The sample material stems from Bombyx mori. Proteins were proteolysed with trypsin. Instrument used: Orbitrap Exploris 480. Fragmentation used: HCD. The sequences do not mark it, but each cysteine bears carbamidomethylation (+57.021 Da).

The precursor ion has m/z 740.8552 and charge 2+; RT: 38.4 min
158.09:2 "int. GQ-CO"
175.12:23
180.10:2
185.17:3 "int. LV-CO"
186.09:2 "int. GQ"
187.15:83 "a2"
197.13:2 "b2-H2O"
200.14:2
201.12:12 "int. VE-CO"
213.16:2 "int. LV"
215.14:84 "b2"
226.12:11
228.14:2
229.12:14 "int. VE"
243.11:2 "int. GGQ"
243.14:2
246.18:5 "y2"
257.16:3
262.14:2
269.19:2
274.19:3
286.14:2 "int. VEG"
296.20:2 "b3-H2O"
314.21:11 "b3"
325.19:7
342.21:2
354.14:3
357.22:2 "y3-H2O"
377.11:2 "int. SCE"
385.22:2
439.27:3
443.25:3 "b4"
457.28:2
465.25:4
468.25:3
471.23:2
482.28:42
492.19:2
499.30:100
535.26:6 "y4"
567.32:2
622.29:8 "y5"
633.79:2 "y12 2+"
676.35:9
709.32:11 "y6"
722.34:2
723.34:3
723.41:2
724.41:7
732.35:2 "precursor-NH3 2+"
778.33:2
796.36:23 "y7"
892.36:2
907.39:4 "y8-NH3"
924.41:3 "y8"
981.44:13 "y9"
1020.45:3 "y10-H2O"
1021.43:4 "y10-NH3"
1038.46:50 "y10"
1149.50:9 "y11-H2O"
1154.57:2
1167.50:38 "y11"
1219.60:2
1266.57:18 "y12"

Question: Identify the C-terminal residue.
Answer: Lysine, K.

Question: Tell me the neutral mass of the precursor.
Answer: 1479.696 Da, which is the difference m/z − 1.00728 multiplied by 2.

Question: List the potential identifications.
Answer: TLVEGGQSSSCEVK
Reliability: 0.99
Alternative assignments: none

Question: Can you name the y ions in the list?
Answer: y2, y4, y5, y6, y7, y8, y9, y10, y11 and y12.

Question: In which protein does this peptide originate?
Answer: type I protein arginine methyltransferase (A0A8R1WJW7), residues 180 to 193.

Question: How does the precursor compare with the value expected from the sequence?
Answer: Calculated m/z 740.8510 implies an error of +5.6 ppm.

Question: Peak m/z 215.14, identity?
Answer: The ion b2 accounts for m/z 215.14: the first 2 residues (TL), charge 1+.